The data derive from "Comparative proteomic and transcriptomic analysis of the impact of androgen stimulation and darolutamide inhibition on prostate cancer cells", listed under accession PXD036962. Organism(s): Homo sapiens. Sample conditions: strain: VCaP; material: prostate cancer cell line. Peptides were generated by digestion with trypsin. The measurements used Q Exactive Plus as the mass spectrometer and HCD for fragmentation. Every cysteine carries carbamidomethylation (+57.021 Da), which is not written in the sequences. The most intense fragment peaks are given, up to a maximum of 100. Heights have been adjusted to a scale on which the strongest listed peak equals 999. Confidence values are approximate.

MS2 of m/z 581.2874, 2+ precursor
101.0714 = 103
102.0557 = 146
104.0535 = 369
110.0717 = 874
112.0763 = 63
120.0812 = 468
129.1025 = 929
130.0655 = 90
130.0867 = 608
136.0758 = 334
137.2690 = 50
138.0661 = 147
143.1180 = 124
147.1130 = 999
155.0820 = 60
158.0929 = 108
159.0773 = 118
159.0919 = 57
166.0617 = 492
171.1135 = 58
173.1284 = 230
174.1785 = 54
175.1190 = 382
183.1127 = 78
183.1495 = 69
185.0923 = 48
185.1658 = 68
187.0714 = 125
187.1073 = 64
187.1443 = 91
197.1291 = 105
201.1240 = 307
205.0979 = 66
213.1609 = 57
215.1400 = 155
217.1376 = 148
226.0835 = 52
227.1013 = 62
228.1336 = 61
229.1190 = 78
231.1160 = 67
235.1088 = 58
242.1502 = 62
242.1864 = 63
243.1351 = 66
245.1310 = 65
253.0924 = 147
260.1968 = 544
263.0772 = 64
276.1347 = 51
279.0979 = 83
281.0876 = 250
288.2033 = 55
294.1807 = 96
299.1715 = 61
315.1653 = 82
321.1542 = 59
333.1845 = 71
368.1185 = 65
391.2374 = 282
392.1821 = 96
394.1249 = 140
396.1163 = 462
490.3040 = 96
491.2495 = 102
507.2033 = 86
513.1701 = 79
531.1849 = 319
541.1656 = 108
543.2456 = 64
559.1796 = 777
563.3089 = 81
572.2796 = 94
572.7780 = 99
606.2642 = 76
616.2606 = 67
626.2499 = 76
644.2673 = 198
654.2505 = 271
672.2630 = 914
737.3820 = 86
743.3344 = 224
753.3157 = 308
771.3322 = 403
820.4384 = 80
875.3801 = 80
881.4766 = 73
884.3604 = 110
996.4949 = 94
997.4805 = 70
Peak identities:
immonium M 104.0535
immonium H 110.0717
y1-H2O 129.1025
y1-NH3 130.0867
immonium Y 136.0758
a1 138.0661
y1 147.1130
b1 166.0617
LV-CO internal 185.1658
LV internal 213.1609
ML-CO internal 217.1376
VM internal 231.1160
y2-H2O 242.1864
ML internal 245.1310
a2 253.0924
y2 260.1968
b2-H2O 263.0772
DY internal 279.0979
b2 281.0876
a3 368.1185
y3 391.2374
DYL internal 392.1821
DDY internal 394.1249
b3 396.1163
y4 490.3040
DYLV internal 491.2495
a4 531.1849
b4-H2O 541.1656
b4 559.1796
precursor-H2O(2+) 572.2796
precursor-NH3(2+) 572.7780
a5 644.2673
b5-H2O 654.2505
b5 672.2630
a6 743.3344
b6-H2O 753.3157
b6 771.3322
y7 881.4766
b7-H2O 884.3604
y8 996.4949
Rank 1: (fo)-HDDYLVMLK
Confidence: 90%
Modifications: formylation on the N-terminus
Formula: C52H80N12O16S
Precursor error: +5.7 ppm
Intensity explained: 70%
Taxon: Homo sapiens
Neutral mass: 1160.560 Da
Residues the ladder does not order: none